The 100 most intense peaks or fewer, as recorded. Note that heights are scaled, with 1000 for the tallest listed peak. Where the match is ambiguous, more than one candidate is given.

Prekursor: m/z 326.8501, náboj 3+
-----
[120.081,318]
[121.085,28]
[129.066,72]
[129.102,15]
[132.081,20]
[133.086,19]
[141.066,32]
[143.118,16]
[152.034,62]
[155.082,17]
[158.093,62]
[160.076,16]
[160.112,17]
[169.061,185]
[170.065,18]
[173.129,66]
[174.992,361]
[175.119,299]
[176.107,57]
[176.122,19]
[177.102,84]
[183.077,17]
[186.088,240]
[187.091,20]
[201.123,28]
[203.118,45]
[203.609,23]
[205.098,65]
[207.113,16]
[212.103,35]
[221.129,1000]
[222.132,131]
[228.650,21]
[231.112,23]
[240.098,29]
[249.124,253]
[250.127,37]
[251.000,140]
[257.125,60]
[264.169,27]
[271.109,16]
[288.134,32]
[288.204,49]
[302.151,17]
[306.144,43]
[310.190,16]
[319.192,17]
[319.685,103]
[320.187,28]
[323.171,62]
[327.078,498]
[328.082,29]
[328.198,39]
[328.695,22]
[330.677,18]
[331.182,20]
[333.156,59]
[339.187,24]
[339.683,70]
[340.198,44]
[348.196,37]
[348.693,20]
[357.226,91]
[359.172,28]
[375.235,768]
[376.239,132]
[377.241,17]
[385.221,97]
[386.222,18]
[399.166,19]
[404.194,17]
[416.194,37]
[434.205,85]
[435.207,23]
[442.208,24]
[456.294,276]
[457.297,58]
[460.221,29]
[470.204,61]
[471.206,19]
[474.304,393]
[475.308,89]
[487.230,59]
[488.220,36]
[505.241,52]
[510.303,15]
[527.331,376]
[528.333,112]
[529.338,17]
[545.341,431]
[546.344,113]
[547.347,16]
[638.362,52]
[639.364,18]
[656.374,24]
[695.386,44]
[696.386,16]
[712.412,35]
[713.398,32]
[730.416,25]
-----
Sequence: TFGQAVSLR
Estimated confidence: very strong, 99%
Molecular formula: C43H71N13O13; Theoretical neutral mass: 977.5294 Da; Error: -1.0 ppm; Bonds covered: 7 of 8; From protein: Zinc finger protein 576 (ZNF576, Q9H609); Protein positions: 120-128; Precursor neutral mass: 977.528 Da
Peaks accounted for:
120.081  immonium F
121.085  immonium F M+1
158.093  y1-NH3
173.129  internal-SL-CO
175.119  y1
176.122  y1 M+1
177.102  internal-FG-CO
186.088  internal-GQ
187.091  internal-GQ M+1
201.123  internal-SL
205.098  internal-FG
221.129  a2
222.132  a2 M+1
228.650  y4-H2O++
231.112  b2-H2O
249.124  b2
250.127  b2 M+1
257.125  internal-GQA
264.169  y5-H2O++
288.134  b3-H2O
288.204  y2
306.144  b3
333.156  internal-FGQ
357.226  y3-H2O
375.235  y3
376.239  y3 M+1
377.241  y3 M+2
404.194  internal-FGQA
416.194  b4-H2O
434.205  b4
435.207  b4 M+1
456.294  y4-H2O
457.297  y4-H2O M+1
474.304  y4
475.308  y4 M+1
487.230  b5-H2O
505.241  b5
527.331  y5-H2O
528.333  y5-H2O M+1
529.338  y5-H2O M+2
545.341  y5
546.344  y5 M+1
547.347  y5 M+2
656.374  y6-NH3
712.412  y7-H2O
713.398  y7-NH3
730.416  y7

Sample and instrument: Taxon: Homo sapiens. Protease used: trypsin. The fragments were produced by HCD.